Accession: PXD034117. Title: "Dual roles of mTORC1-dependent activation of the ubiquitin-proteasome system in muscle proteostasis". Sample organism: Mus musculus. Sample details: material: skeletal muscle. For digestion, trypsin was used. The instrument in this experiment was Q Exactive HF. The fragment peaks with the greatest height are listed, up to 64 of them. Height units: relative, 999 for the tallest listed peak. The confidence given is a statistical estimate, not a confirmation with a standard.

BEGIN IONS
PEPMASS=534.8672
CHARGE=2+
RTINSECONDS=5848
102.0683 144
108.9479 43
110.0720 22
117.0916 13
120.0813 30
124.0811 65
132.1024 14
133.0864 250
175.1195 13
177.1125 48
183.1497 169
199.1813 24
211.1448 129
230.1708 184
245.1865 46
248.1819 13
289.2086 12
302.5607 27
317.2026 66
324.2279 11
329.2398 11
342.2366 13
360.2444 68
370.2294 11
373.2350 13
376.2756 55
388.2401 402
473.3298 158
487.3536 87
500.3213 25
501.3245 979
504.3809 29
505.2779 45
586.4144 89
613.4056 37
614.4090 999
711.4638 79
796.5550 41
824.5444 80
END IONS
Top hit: [TMT6plex]-SAIIPLIL, probability 99%
Formula: C49[13C]4H94N9[15N]O12
Monoisotopic mass: 1067.7157 Da
Precursor mass error: +3.9 ppm
Explained intensity: 78%
Bond coverage: 7 of 7
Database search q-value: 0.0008
Protein match: Trans-2,3-enoyl-CoA reductase-like (Tecrl, Q8BFZ1)
Protein's organism: Mus musculus
Matched peaks: y1 (132.10) | internal IP-CO (183.15) | internal IP (211.14) | intact tag (230.17) | y2 (245.19) | a1 (289.21) | b1 (317.20) | internal IIP (324.23) | a2 (360.24) | b2-H2O (370.23) | b2 (388.24) | a3 (473.33) | b3 (501.32) | a4 (586.41) | b4 (614.41) | b5 (711.46) | a6 (796.56) | b6 (824.54)